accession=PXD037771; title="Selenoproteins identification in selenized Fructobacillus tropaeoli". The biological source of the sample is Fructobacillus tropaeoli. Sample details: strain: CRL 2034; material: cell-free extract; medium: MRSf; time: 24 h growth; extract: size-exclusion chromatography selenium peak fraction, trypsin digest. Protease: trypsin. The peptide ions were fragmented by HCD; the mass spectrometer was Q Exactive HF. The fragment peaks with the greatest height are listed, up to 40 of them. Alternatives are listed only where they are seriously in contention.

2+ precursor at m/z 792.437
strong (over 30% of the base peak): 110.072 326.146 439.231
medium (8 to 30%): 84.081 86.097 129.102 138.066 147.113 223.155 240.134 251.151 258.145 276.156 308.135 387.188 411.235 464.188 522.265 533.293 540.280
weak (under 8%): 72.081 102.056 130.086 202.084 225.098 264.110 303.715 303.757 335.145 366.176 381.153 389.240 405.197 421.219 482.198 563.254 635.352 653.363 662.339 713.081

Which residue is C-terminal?
K = lysine.

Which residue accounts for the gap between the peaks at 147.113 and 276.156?
The observed gap, 129.043, agrees with the residue mass of glutamate (E), 129.043.

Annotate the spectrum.
147.113: y1 | 276.156: y2 | 405.197: y3 | 533.293: y4 | 662.339: y5 | 326.146: b3 | 439.231: b4 | 540.280: b5 | 653.363: b6 | 129.102: y1-H2O | 130.086: y1-NH3 | 258.145: y2-H2O | 387.188: y3-H2O | 308.135: b3-H2O | 421.219: b4-H2O | 522.265: b5-H2O | 635.352: b6-H2O | 411.235: a4 | 223.155: int. HI-CO | 225.098: int. SH | 251.151: int. HI | 72.081: immonium V | 84.081: immonium K-NH3 | 86.097: immonium L/I | 102.056: immonium E | 110.072: immonium H

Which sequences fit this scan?
TSHITIVVAEKEEK
Probability correct: 99%

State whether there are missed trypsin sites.
missed=1; after K11.

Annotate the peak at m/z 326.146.
Identity of m/z 326.146: b3 - the first 3 residues (TSH), charge 1+.

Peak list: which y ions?
y1, y2, y3, y4 and y5.

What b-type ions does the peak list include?
b3, b4, b5 and b6.